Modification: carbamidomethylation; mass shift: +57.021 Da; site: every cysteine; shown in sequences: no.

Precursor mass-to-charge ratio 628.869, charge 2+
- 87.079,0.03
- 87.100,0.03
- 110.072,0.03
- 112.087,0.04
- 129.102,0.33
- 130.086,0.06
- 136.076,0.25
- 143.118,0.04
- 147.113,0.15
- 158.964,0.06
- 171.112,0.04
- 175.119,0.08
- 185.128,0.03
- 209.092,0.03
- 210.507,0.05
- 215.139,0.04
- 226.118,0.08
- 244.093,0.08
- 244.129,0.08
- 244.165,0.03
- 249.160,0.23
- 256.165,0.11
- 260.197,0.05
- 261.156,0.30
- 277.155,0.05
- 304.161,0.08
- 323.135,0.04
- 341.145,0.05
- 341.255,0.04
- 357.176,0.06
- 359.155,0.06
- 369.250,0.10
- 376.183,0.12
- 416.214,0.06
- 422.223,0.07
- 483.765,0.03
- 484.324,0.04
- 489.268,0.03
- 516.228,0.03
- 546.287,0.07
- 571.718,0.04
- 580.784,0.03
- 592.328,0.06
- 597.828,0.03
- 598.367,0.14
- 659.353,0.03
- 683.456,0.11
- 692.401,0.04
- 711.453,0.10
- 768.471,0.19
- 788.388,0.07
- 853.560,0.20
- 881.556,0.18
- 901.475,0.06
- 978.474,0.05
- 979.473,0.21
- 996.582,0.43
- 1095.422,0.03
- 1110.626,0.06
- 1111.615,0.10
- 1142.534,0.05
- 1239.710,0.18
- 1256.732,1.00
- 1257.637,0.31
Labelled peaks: 1256.732 = p, 996.582 = b9, 129.102 = y1-H2O, 261.156 = y2, 853.560 = a8, 768.471 = b7, 881.556 = b8, 147.113 = y1, 598.367 = b5, 376.183 = y3, 683.456 = a6, 711.453 = b6, 244.129 = y2-NH3, 546.287 = y5, 130.086 = y1-NH3, 1110.626 = b10, 359.155 = y3-NH3, 484.324 = b4, 112.087 = Imm-R-NH3, 489.268 = y4
Best hit: RITINIGIDNK
Confidence in the match: 0.99
Chemical formula: C54H97N17O17; Intensity explained: 53%; Backbone bonds with an ion: 7 of 10; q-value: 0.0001; From protein: Putative blue (Type 1) copper domain protein (NCAV_0195, A0A2K5AP29); Species: Candidatus Nitrosocaldus; Precursor neutral mass: 1255.723 Da

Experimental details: Source species: Candidatus Nitrosocaldus cavascurensis. Conditions of this sample: material: cell membrane fraction; medium: freshwater medium with 1 mM ammonium chloride and 1 mM pyruvate; setting: bioreactor batch culture at 68 °C, pH 7.0; extract: n-dodecyl-beta-D-maltoside solubilized membrane proteins, blue-native PAGE gel bands. Enzymatic digestion was performed using trypsin. Instrument for these spectra: Q Exactive HF. The peak lists were processed by MaxQuant, which moves fragments of known charge to their 1+ m/z.